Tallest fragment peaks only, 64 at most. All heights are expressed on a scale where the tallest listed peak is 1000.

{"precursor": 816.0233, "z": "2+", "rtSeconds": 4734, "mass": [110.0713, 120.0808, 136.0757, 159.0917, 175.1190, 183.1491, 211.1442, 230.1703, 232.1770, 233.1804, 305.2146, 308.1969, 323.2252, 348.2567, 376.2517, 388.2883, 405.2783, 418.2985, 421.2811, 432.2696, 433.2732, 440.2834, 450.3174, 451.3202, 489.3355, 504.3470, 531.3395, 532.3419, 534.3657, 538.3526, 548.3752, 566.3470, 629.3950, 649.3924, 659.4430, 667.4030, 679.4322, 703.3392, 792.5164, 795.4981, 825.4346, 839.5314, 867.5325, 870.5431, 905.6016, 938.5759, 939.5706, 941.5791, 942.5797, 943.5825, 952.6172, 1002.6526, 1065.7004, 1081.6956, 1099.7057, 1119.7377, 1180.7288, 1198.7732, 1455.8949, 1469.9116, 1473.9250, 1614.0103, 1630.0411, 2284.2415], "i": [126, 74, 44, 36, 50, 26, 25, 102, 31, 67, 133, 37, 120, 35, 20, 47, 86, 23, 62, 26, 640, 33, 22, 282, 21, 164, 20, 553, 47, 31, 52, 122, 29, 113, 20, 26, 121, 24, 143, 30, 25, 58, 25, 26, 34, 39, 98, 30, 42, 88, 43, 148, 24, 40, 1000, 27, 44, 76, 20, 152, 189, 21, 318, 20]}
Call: (+304.21)-QVPPILLDK(+304.21) [near certain, 99%]
Modifications: a TMTpro tag on the N-terminus and a TMTpro tag on K9
Molecular formula: C64[13C]14H133N13[15N]4O19
Theoretical neutral mass: 1630.0315 Da
Error: +0.4 ppm
Share of listed intensity explained: 65%
Protein: Short transient receptor potential channel 4 (Trpc4, O35119)
Location: 126-134
Protein's organism: Rattus norvegicus
Neutral mass: 1630.032 Da
Fragment matches: int PI-28 (183.1491), int PI (211.1442), cleaved tag (305.2146), int PPI (308.1969), a1 (405.2783), int PPIL (421.2811), b1 (433.2732), y1 (451.3202), a2 (504.3470), b2 (532.3419), int PPILL (534.3657), y2 (566.3470), b3 (629.3950), int PPILLD (649.3924), y3 (679.4322), y4 (792.5164), b5 (839.5314), y5 (905.6016), b6 (952.6172), y6 (1002.6526), b7 (1065.7004), y7-18 (1081.6956), y7 (1099.7057), b8 (1180.7288), y8 (1198.7732)

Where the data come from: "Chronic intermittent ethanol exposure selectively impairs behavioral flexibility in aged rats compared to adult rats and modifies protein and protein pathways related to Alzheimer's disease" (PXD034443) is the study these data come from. The sample material stems from Rattus norvegicus. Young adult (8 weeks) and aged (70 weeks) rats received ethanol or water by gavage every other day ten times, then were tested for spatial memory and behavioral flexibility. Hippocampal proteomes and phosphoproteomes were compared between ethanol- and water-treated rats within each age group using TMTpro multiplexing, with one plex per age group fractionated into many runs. Conditions of this sample: material: hippocampus; time: aged (70 weeks old at start); tmt mix: ethanol gavage and water gavage rats; fraction: 12. The digestion used trypsin. Spectra from Q Exactive HF.